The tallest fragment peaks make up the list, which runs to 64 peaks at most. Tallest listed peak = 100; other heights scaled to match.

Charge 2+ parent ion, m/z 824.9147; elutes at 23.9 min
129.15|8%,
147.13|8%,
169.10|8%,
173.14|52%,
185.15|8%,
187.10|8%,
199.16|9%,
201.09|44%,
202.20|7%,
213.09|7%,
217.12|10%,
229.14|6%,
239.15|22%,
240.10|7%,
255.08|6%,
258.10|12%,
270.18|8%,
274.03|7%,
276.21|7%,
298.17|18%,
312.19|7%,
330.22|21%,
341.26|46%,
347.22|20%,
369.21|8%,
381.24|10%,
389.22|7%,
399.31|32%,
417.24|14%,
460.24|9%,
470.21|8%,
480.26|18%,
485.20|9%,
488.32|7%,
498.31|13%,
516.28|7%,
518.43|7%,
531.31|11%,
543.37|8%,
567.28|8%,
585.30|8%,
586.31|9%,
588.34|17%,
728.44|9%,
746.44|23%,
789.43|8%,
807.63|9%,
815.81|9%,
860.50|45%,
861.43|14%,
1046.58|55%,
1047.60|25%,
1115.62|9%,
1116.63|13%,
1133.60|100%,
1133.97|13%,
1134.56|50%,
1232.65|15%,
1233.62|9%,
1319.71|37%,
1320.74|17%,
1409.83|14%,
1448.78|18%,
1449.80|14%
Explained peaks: 147.13 y1 +K | 276.21 y2 +E | 347.22 y3 +A | 460.24 y4 +L | 531.31 y5 +A | 588.34 y6 +G | 746.44 y8 +GT | 860.50 y9 +N | 1046.58 y10 +W | 1133.60 y11 +S | 567.28 y11^2+ | 1232.65 y12 +V | 1319.71 y13 +S | 1448.78 y14 +E | 201.09 b2 +TV | 330.22 b3 +E | 417.24 b4 +S | 516.28 b5 +V | 789.43 b7 +SW | 129.15 y1-H2O | 258.10 y2-H2O | 728.44 y8-H2O | 1115.62 y11-H2O | 1116.63 y11-NH3 | 312.19 b3-H2O | 399.31 b4-H2O | 498.31 b5-H2O | 585.30 b6-H2O | 586.31 b6-NH3 | 173.14 a2 | 389.22 a4 | 488.32 a5 | 815.81 precursor-H2O^2+ | 861.43 y9 isotope | 1047.60 y10 isotope | 1233.62 y12 isotope | 1320.74 y13 isotope | 1449.80 y14 isotope
Hits: {"TVESVSWNGTGALAEK": 0.99}
Formula: C71H113N19O26; Monoisotopic mass: 1647.8104 Da; Precursor mass error: +2.7 ppm; Explained intensity: 69%; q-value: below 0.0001; Source protein: Uncharacterized protein (Nmar_1041, A9A3K5); Position in protein: 48-63; Precursor neutral mass: 1647.815 Da; Stretches of unproven order: T1-V2, G9-T10

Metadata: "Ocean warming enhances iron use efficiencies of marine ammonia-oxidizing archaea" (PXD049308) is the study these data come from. The sample was prepared from Nitrosopumilus maritimus SCM1. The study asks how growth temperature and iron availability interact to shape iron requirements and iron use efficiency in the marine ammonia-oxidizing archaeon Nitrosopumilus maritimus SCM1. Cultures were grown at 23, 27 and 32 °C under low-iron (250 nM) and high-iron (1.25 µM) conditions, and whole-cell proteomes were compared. Enzyme used for proteolysis: trypsin. Analysis was carried out on Orbitrap Fusion. Fragments were measured at unit resolution, so match them within 0.5 m/z.